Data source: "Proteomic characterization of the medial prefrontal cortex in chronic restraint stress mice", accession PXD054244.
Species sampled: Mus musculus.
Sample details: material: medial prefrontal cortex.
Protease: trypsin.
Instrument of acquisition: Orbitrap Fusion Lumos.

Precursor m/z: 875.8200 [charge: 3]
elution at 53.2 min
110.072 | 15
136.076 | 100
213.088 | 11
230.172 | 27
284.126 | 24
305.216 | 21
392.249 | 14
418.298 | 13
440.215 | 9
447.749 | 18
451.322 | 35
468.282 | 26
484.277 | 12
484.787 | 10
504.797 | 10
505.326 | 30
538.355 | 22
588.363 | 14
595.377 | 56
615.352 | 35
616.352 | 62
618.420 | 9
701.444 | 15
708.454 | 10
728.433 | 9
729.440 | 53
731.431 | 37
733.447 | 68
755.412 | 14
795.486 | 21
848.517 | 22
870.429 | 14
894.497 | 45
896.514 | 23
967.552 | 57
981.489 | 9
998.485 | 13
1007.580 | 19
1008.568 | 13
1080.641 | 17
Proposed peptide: [+304.2071]-LSIDYALTGSYDGAVSLGSK[+304.2071] (prob. 99%)
Modified residues: a TMTpro tag on the N-terminus and a TMTpro tag on K20; Theoretical neutral mass: 2624.4194 Da; Mass error: +7.1 ppm; Bond coverage: 12 of 19; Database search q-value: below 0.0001; Protein match: Protein EFR3 homolog B (Efr3b, Q6ZQ18); Position in protein: 345-364; Species: Mus musculus
Fragment annotation: immonium Y (136.076), cleaved tag (305.216), b_1 (418.298), y_1 (451.322), b_2 (505.326), y_2 (538.355), y_3 (595.377), b_3 (618.420), y_4 (708.454), b_4 (733.447), y_5 (795.486), b_5 (896.514), b_6 (967.552), b_7 (1080.641)
Probably co-isolated: [+304.2071]-SLPEYLYSSGLLQDC[+57.0215]GSK[+304.2071], charge 3, m/z 875.80; its peaks: b_4 (731.431), y_4 (755.412), b_5 (894.497), b_6 (1007.580)